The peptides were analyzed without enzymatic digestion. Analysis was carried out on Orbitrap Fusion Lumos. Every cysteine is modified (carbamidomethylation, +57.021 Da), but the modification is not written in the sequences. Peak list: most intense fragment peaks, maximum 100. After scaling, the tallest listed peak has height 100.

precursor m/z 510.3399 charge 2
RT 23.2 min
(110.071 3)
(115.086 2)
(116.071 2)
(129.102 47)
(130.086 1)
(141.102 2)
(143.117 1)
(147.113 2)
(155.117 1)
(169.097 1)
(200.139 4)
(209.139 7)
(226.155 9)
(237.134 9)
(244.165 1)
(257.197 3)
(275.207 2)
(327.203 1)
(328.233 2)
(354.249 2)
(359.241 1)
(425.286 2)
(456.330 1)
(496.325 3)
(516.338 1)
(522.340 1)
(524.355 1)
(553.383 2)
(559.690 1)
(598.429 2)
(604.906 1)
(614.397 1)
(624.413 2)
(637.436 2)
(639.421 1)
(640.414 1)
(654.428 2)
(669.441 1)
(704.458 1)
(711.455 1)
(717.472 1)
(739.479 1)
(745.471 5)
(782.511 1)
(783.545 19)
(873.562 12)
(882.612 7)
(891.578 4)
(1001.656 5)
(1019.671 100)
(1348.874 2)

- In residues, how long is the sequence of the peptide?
  Number of residues: 9.

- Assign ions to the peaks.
  prec (1019.671), y1-H2O (129.102), y7 (783.545), b8 (873.562), b2 (237.134), a2 (209.139), y8 (882.612), b7 (745.471), immonium H (110.071), y2-H2O (257.197), y1 (147.113), y5 (598.429), y2 (275.207), a7 (717.472), y1-NH3 (130.086)

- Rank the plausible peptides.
  - HVGKPLLKK (near certain, 99%)

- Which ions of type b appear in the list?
  b2, b7 and b8.

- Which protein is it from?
  Protein FAM98A (FAM98A, Q8NCA5), residues 186 to 194.

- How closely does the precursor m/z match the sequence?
  Taking 510.3398 as the calculated m/z, the error equals +0.1 ppm.